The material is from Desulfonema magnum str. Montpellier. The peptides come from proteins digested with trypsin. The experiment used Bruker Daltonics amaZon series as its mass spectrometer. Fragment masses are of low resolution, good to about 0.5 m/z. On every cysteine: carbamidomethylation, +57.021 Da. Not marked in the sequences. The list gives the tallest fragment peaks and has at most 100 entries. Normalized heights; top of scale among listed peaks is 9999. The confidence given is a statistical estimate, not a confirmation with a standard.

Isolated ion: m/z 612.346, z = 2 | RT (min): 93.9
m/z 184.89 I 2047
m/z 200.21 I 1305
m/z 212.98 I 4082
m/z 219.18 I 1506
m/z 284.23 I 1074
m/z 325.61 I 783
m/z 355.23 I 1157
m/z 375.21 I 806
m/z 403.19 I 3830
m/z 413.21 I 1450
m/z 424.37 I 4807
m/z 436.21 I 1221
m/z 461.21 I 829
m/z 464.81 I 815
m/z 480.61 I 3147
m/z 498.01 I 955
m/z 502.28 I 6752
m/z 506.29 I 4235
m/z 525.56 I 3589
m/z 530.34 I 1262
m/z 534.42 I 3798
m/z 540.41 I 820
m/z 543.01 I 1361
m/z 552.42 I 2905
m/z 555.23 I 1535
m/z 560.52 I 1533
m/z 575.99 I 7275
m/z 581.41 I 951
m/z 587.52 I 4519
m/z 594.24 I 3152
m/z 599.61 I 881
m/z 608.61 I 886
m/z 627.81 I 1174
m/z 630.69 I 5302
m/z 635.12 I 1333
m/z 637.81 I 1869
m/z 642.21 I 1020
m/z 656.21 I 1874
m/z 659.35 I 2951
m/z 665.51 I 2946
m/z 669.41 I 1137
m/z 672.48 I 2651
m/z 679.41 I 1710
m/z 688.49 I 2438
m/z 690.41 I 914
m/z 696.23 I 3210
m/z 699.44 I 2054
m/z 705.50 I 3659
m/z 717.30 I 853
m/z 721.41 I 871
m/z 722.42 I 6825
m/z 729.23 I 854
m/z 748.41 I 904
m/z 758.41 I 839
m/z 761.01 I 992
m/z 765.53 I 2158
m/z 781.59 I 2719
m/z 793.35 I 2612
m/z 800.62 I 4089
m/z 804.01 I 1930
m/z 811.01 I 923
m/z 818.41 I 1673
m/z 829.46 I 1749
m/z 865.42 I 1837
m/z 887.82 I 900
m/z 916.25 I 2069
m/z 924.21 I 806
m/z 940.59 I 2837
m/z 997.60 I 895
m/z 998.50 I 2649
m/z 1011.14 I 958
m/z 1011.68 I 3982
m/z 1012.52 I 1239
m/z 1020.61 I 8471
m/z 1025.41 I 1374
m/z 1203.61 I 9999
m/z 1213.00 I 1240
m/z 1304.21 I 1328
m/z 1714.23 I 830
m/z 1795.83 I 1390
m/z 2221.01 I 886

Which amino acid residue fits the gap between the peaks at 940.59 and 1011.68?
Measured gap 71.09 versus residue mass 71.04: a match to alanine (A).

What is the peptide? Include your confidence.
1. LVAFAGIQGGYK - very strong, 99%

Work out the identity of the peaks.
{"y_4": 424.37, "y_5": 552.42, "y_6": 665.51, "y_7": 722.42, "y_9": 940.59, "y_10": 1011.68, "y_10²⁺": 506.29, "b_3": 284.23, "b_5": 502.28, "b_7": 672.48, "b_8": 800.62, "y_5-H2O": 534.42, "y_7-NH3": 705.50, "y_10+i": 1012.52}

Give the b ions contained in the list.
b3, b5, b7 and b8.